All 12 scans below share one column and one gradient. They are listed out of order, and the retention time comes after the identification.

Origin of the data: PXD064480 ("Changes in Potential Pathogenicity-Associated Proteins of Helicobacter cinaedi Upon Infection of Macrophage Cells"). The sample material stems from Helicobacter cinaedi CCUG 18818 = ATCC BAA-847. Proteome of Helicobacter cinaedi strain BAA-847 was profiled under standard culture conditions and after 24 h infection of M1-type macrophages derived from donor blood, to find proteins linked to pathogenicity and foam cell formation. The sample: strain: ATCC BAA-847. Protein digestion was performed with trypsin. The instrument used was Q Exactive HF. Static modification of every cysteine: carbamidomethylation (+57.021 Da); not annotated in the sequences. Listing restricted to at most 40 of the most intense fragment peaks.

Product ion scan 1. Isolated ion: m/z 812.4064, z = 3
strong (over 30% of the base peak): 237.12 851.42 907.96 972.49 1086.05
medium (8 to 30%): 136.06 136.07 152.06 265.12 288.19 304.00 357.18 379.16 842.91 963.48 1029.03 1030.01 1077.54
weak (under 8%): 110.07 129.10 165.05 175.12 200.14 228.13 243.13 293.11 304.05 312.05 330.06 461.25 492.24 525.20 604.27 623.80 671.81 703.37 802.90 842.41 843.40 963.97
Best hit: TYNLEIPTKEEREEIEQSAR (99%)
Fragment ions: y(1) = 175.12, y(4) = 461.25, y(6) = 703.37, y(10) 2+ = 623.80, y(13) 2+ = 802.90, y(14) 2+ = 851.42, y(15) 2+ = 907.96, y(16) 2+ = 972.49, y(17) 2+ = 1029.03, y(18) 2+ = 1086.05, b(2) = 265.12, b(3) = 379.16, b(4) = 492.24, y(14)-H2O 2+ = 842.41, y(14)-NH3 2+ = 842.91, y(16)-H2O 2+ = 963.48, y(16)-NH3 2+ = 963.97, y(18)-NH3 2+ = 1077.54, b(5)-NH3 = 604.27, a(2) = 237.12, internal NL-CO = 200.14, internal NL = 228.13, internal LE = 243.13, internal NLE = 357.18, imm. Y = 136.07
Retention time: 75.4 min

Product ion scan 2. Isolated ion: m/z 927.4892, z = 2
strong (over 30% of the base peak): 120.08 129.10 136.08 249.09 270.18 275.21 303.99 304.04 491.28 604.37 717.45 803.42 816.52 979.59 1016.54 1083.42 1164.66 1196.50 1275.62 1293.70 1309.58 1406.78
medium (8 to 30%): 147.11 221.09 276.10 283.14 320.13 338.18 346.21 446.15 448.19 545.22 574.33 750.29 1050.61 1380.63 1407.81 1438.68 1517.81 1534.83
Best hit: M[+15.9949]TAQLENAYVLLTDKK (99%)
Fragment ions: y(1) = 147.11, y(2) = 275.21, y(4) = 491.28, y(5) = 604.37, y(6) = 717.45, y(7) = 816.52, y(8) = 979.59, y(9) = 1050.61, y(10) = 1164.66, y(11) = 1293.70, y(12) = 1406.78, y(13) = 1534.83, b(2) = 249.09, b(3) = 320.13, b(4) = 448.19, y(1)-H2O = 129.10, y(10)-NH3 2+ = 574.33, y(13)-NH3 = 1517.81, a(2) = 221.09, imm. Y = 136.08
Probable co-eluting peptide: VGLFYGSDGGVTQEVAQK (2+, m/z 927.97): b(3) = 270.18, y(3) = 346.21, y(7) = 803.42, y(10) = 1016.54, y(13) = 1275.62, y(14) = 1438.68
Retention time: 91.7 min

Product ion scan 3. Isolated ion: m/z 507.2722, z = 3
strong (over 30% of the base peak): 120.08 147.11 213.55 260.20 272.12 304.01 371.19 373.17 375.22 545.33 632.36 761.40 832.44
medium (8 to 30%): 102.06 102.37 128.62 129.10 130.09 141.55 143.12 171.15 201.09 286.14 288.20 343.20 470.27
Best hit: VGDVVFAAESGLDIK (99%)
Fragment ions: y(1) = 147.11, y(2) = 260.20, y(3) = 375.22, y(5) = 545.33, y(6) = 632.36, y(7) = 761.40, y(8) = 832.44, b(3) = 272.12, b(4) = 371.19, y(1)-NH3 = 130.09, a(2) = 129.10, a(4) = 343.20, internal AE = 201.09, internal GLD = 286.14, internal SGLD = 373.17, imm. E = 102.06, imm. F = 120.08
Retention time: 107.8 min

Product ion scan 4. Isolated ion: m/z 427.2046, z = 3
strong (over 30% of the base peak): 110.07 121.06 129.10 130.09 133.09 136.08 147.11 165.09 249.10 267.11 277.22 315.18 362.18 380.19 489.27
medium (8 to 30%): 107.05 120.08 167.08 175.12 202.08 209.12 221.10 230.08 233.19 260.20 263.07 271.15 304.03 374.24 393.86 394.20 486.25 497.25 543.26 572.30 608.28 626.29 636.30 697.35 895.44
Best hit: EHLYTM[+15.9949]DNLK (99%)
Fragment ions: y(1) = 147.11, y(2) = 260.20, y(3) = 374.24, y(4) = 489.27, y(5) = 636.30, b(2) = 267.11, b(3) = 380.19, b(4) = 543.26, y(1)-H2O = 129.10, y(1)-NH3 = 130.09, y(5)-CH4SO = 572.30, b(2)-H2O = 249.10, b(3)-H2O = 362.18, b(5)-H2O = 626.29, internal DN-CO = 202.08, internal DN = 230.08, internal M[+15.9949]D = 263.07, imm. H = 110.07, imm. Y = 136.08
Retention time: 39.6 min

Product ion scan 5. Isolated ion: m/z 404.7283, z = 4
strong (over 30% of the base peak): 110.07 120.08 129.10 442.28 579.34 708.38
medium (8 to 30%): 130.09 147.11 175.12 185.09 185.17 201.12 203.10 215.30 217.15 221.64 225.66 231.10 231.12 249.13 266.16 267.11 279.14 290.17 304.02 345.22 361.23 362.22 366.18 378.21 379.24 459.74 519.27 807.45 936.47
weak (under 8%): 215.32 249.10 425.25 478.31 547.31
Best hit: KHIVTTEVEHPAVR (99%)
Fragment ions: y(1) = 175.12, y(3) = 345.22, y(4) = 442.28, y(4) 2+ = 221.64, y(5) = 579.34, y(5) 2+ = 290.17, y(6) = 708.38, y(7) = 807.45, y(9) 2+ = 519.27, b(2) = 266.16, b(3) = 379.24, b(4) = 478.31, y(4)-NH3 = 425.25, y(8)-H2O 2+ = 459.74, b(2)-NH3 = 249.13, b(3)-H2O = 361.23, b(3)-NH3 = 362.22, internal TT-H2O = 185.09, internal VT = 201.12, internal TT = 203.10, internal TE = 231.10, internal EH-H2O = 249.10, internal EH = 267.11, internal VEH = 366.18, imm. H = 110.07
Retention time: 36.7 min

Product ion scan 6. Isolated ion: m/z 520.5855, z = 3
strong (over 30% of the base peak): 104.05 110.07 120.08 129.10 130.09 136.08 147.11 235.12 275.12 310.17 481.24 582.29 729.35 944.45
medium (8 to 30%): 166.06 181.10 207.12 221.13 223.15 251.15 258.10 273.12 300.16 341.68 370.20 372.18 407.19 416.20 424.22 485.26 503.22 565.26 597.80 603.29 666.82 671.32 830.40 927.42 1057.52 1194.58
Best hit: MPHHINTFTGNYK (99%)
Fragment ions: y(1) = 147.11, y(2) = 310.17, y(3) = 424.22, y(4) = 481.24, y(5) = 582.29, y(6) = 729.35, y(7) = 830.40, y(8) = 944.45, y(9) = 1057.52, y(10) = 1194.58, y(10) 2+ = 597.80, b(4) = 503.22, b(7) 2+ = 416.20, y(1)-H2O = 129.10, y(1)-NH3 = 130.09, y(3)-NH3 = 407.19, y(5)-NH3 = 565.26, y(8)-NH3 = 927.42, internal PH-CO = 207.12, internal HI-CO = 223.15, internal PH = 235.12, internal HI = 251.15, internal TGN = 273.12, internal HH = 275.12, internal PHH = 372.18, internal PHHI = 485.26, imm. M = 104.05, imm. H = 110.07, imm. F = 120.08, imm. Y = 136.08
Retention time: 44.7 min

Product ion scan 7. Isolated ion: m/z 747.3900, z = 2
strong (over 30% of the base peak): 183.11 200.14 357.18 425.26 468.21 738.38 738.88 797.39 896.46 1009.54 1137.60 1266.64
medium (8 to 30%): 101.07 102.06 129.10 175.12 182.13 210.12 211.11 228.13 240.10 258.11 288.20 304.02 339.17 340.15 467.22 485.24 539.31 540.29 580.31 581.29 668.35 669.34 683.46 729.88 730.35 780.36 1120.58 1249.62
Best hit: QVEQLVEENHLR (99%)
Fragment ions: y(1) = 175.12, y(2) = 288.20, y(3) = 425.26, y(4) = 539.31, y(5) = 668.35, y(6) = 797.39, y(7) = 896.46, y(8) = 1009.54, y(9) = 1137.60, y(10) = 1266.64, b(2) = 228.13, b(3) = 357.18, b(4) = 485.24, y(6)-NH3 = 780.36, y(9)-NH3 = 1120.58, y(10)-NH3 = 1249.62, b(2)-H2O = 210.12, b(2)-NH3 = 211.11, b(3)-H2O = 339.17, b(3)-NH3 = 340.15, b(4)-H2O = 467.22, b(4)-NH3 = 468.21, b(5)-H2O = 580.31, b(5)-NH3 = 581.29, a(1) = 101.07, a(2) = 200.14, precursor-H2O 2+ = 738.38, precursor-NH3 2+ = 738.88, internal EQ-H2O = 240.10, internal EQ = 258.11, imm. E = 102.06
Retention time: 54.7 min

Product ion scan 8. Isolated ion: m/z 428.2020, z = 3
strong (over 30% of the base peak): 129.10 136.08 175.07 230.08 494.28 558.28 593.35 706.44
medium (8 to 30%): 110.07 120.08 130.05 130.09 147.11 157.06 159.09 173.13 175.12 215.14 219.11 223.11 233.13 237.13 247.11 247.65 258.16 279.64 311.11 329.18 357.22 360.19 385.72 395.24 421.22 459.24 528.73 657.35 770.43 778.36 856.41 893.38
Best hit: DSYM[+15.9949]LVHVM[+15.9949]R (99%)
Fragment ions: y(1) = 175.12, y(3) = 421.22, y(4) = 558.28, y(4) 2+ = 279.64, y(5) = 657.35, y(5) 2+ = 329.18, y(6) = 770.43, y(6) 2+ = 385.72, y(7) 2+ = 459.24, y(2)-CH4SO = 258.16, y(3)-CH4SO = 357.22, y(4)-CH4SO = 494.28, y(4)-CH4SO 2+ = 247.65, y(5)-CH4SO = 593.35, y(6)-CH4SO = 706.44, a(2) = 175.07, internal M[+15.9949]LV = 360.19, imm. H = 110.07, imm. Y = 136.08
Retention time: 53.9 min

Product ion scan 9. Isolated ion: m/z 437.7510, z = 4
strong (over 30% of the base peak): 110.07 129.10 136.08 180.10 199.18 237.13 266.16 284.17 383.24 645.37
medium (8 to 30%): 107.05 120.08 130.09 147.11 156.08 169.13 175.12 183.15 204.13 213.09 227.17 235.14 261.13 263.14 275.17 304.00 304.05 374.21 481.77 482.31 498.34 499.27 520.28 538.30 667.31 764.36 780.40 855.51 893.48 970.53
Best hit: ILM[+15.9949]LYKDPIYVVHK (99%)
Fragment ions: y(1) = 147.11, y(2) = 284.17, y(3) = 383.24, y(4) = 482.31, y(5) = 645.37, y(7) = 855.51, y(8) = 970.53, b(2) = 227.17, b(3) = 374.21, b(7) = 893.48, y(1)-H2O = 129.10, y(1)-NH3 = 130.09, y(2)-H2O = 266.16, a(2) = 199.18, internal YV-CO = 235.14, internal VH = 237.13, internal LM[+15.9949] = 261.13, internal YV = 263.14, internal YVVH = 499.27, internal LYKD = 520.28, imm. H = 110.07, imm. Y = 136.08
Retention time: 84.8 min

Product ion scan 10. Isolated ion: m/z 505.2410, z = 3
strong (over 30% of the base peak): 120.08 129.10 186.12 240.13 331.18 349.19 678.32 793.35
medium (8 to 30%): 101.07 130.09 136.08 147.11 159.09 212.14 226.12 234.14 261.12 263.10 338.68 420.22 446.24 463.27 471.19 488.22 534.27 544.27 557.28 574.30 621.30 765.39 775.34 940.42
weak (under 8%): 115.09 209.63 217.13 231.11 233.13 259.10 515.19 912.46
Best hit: GKYPQFDGSNWSK (99%)
Fragment ions: y(1) = 147.11, y(2) = 234.14, y(3) = 420.22, y(4) = 534.27, y(5) = 621.30, y(6) = 678.32, y(7) = 793.35, y(8) = 940.42, b(2) = 186.12, b(3) = 349.19, b(4) = 446.24, b(5) = 574.30, y(1)-H2O = 129.10, y(1)-NH3 = 130.09, y(7)-H2O = 775.34, b(3)-H2O = 331.18, b(5)-NH3 = 557.28, internal PQ = 226.12, internal YP-CO = 233.13, internal GSN = 259.10, internal YP = 261.12, internal FD = 263.10, internal PQFD = 488.22, imm. Q = 101.07, imm. F = 120.08, imm. Y = 136.08, imm. W = 159.09
Retention time: 60.4 min

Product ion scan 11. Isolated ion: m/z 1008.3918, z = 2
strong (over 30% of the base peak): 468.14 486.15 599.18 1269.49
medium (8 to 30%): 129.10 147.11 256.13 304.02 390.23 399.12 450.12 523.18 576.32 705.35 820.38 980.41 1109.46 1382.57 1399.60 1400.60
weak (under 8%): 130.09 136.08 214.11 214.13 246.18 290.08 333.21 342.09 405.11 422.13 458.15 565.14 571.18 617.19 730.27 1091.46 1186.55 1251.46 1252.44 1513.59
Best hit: QDDGSMLCECDEWGSVK (99%)
Fragment ions: y(1) = 147.11, y(2) = 246.18, y(3) = 333.21, y(4) = 390.23, y(5) = 576.32, y(6) = 705.35, y(7) = 820.38, y(8) = 980.41, y(9) = 1109.46, y(10) = 1269.49, y(11) = 1382.57, y(1)-H2O = 129.10, y(1)-NH3 = 130.09, b(3)-NH3 = 342.09, b(4)-NH3 = 399.12, b(5)-NH3 = 486.15, b(6)-NH3 = 617.19, b(7)-NH3 = 730.27, internal CE = 290.08, internal ECD = 405.11, internal CECD = 565.14
Retention time: 107.9 min

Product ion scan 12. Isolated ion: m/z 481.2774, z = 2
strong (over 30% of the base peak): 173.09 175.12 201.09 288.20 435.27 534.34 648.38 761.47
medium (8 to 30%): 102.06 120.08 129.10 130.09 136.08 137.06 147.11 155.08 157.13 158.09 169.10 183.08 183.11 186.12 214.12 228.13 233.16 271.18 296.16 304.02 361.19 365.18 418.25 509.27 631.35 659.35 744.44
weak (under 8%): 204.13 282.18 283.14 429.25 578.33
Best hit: EALNVFIR (99%)
Fragment ions: y(1) = 175.12, y(2) = 288.20, y(3) = 435.27, y(4) = 534.34, y(5) = 648.38, y(6) = 761.47, b(2) = 201.09, y(1)-NH3 = 158.09, y(2)-NH3 = 271.18, y(3)-NH3 = 418.25, y(5)-NH3 = 631.35, y(6)-NH3 = 744.44, b(2)-H2O = 183.08, b(3)-H2O = 296.16, b(5)-H2O = 509.27, a(1) = 102.06, a(2) = 173.09, internal NV-CO = 186.12, internal NV = 214.12, internal LN = 228.13, internal NVF = 361.19, imm. F = 120.08
Retention time: 84.6 min